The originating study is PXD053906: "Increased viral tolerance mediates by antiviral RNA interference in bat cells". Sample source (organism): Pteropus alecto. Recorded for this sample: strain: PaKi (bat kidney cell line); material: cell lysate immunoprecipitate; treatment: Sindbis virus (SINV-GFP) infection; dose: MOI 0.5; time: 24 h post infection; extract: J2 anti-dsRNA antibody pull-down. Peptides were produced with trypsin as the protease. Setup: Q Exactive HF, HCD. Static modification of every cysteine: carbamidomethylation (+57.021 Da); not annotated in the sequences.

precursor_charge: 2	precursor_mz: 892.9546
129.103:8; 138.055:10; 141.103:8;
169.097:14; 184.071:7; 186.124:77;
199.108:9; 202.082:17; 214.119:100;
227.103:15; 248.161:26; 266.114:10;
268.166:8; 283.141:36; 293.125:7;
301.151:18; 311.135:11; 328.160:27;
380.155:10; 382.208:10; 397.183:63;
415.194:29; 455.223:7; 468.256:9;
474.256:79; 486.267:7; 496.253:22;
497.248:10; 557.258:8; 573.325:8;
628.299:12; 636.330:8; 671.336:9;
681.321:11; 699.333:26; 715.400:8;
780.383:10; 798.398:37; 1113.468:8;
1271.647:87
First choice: NVNSVPETTQAAVPETK
Confidence: 99%
Next best: none
Molecular formula: C75H125N21O29
Precursor mass error: -0.3 ppm
Matched intensity: 77%
Protein: Double-stranded RNA-specific adenosine deaminase (PAL_GLEAN10005451, L5JUV0)
Position in protein: 208-224
Species: Pteropus alecto
Residues the ladder does not order: N1-V2, P6-Q10, P14-E15, T16-K17
Identified fragments: b2 (214.119); y12 (1271.647); y4 (474.256); a2 (186.124); b4-H2O (397.183); int VNS-H2O (283.141); b4 (415.194); b3 (328.160); y2 (248.161); b5-H2O (496.253); int VNS (301.151); int NS (202.082); int PE (227.103); int PETTQA (628.299); b3-NH3 (311.135); int PE-CO (199.108); y1-H2O (129.103); y7 (715.400); y5 (573.325); y12^2 (636.330); int PETTQ (557.258); int AVP (268.166); int NS-H2O (184.071)